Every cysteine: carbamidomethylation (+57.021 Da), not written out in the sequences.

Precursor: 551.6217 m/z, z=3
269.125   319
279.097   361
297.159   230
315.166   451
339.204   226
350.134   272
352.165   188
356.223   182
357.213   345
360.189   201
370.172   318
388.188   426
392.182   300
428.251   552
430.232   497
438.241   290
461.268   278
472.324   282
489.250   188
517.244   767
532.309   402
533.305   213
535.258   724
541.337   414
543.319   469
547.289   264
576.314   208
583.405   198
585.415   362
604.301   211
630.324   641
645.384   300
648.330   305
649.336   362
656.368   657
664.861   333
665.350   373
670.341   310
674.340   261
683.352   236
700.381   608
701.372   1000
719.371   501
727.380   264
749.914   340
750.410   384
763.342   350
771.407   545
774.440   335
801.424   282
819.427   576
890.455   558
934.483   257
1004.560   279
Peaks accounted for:
b(4)-H2O 269.125
internal DKA 315.166
internal AYD 350.134
internal IDK 357.213
a(5) 360.189
b(5)-H2O 370.172
b(5) 388.188
internal YDL 392.182
internal IDKA 428.251
y(4) 430.232
b(6)-H2O 517.244
b(6) 535.258
y(5) 543.319
b(7)-H2O 630.324
b(7) 648.330
b(8)-H2O 701.372
b(8) 719.371
y(8) 934.483
Candidate sequences:
1) TGGATFLAYDLIDKAP	0.90
Modified residues: none
Formula: C76H117N17O24
Monoisotopic mass: 1651.8457 Da
Error: -1.5 ppm
Explained intensity: 41%
Bonds covered: 6 of 15
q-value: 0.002
Stretches of unproven order: T1-T5, Y9-L11, D13-P16

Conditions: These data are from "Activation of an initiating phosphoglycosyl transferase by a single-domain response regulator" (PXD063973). organism=Myxococcus xanthus DK 1622. Experimental condition: strain: DK1622 background; material: cells. Digestion protease: trypsin. Fragment spectra were generated by HCD and measured on Orbitrap Exploris 480.